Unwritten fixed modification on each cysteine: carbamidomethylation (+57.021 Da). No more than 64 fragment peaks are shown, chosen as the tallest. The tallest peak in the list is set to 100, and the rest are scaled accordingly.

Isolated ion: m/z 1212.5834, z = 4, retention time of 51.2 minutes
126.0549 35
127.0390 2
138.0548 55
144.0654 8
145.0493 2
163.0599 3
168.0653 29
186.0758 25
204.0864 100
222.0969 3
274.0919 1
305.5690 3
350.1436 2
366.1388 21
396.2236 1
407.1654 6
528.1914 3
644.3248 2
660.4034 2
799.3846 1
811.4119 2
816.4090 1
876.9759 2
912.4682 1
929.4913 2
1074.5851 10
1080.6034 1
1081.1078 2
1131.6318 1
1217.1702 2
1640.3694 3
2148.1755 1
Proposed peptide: unknown

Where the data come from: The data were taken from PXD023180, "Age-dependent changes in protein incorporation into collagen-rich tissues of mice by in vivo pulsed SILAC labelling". The origin of the sample is Mus musculus. The sample: treatment: pulsed SILAC heavy lysine diet. The proteins underwent trypsin digestion. Fragmented using HCD.